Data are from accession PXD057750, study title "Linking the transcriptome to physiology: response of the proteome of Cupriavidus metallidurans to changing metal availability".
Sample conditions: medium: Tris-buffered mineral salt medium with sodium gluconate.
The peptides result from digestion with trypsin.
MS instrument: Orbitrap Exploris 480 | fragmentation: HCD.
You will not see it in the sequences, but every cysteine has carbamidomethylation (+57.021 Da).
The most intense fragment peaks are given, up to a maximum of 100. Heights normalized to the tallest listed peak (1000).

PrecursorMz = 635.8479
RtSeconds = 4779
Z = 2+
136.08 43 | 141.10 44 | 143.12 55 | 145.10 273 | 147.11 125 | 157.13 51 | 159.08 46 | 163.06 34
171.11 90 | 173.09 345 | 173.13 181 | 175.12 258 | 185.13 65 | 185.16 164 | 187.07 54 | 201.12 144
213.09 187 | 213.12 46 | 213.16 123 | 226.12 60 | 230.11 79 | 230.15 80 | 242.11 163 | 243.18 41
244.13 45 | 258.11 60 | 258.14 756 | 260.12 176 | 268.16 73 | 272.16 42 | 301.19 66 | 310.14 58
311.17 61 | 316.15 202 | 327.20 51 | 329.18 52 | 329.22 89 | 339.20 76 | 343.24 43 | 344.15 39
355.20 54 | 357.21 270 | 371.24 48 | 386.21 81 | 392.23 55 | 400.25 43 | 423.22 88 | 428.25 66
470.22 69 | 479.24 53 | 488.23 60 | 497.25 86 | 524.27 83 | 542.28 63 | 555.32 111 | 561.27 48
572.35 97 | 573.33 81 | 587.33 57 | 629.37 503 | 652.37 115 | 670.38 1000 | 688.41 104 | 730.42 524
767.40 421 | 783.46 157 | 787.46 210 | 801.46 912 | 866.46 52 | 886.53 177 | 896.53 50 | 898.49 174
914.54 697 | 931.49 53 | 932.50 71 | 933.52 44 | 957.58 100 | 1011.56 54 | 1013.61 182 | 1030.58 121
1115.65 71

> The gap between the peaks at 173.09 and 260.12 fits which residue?
The gap amounts to 87.03; the matching residue is serine (S) at residue mass 87.03.

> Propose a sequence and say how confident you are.
* TASLDIPPDLTK	0.99

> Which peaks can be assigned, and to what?
145.10 → a2
147.11 → y1
173.09 → b2
230.15 → y2-H2O
242.11 → b3-H2O
260.12 → b3
310.14 → int(PPD)
316.15 → int(SLD)
343.24 → y3-H2O
355.20 → b4-H2O
392.23 → y7^2+
423.22 → int(DIPP)
470.22 → b5-H2O
488.23 → b5
524.27 → int(PPDLT)
555.32 → y5-H2O
573.33 → y5
652.37 → y6-H2O
670.38 → y6
783.46 → y7
898.49 → y8
1011.56 → y9
Looks chimeric with: SGIVLATGGGAVLR, 2+, precursor 635.88. Ions: y1 175.12, b3 258.14, b4 357.21, y6 572.35, y7 629.37, y8 730.42, y9 801.46, y10 914.54, y11 1013.61